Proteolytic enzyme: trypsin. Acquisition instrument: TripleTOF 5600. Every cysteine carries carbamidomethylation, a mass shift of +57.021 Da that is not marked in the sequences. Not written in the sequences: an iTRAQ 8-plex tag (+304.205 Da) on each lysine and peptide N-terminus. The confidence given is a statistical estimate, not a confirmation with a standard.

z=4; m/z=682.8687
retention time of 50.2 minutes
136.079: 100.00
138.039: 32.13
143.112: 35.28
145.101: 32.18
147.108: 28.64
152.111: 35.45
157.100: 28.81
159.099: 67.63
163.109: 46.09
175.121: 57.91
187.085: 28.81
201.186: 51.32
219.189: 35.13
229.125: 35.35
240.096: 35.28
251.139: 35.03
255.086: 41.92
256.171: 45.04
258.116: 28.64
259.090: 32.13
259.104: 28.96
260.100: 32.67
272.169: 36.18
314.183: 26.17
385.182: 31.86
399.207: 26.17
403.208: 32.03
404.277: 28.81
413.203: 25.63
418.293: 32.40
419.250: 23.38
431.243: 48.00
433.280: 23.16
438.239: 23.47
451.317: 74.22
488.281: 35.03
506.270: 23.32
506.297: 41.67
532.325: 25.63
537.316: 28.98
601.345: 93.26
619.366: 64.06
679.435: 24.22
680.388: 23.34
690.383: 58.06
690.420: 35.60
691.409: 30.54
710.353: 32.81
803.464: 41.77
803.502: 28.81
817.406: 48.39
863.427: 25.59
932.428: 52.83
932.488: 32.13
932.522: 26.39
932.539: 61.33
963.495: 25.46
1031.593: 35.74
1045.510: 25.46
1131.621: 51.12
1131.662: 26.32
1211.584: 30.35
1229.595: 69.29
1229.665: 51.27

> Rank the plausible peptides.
{"NSIALEQALAAIPSIDSEAVQQR": 0.99}

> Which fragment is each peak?
mz,ion
601.345,y5
1229.595,y11
619.366,b3
932.539,b6
175.121,y1
932.428,y8
1131.621,b8
817.406,y7
431.243,y3
506.297,b2
690.420,b4
488.281,b2-H2O
1211.584,y11-H2O
803.502,b5
413.203,internal PSID
963.495,y18^2
1045.510,y9
419.250,b1

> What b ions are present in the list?
b1, b2, b3, b4, b5, b6 and b8.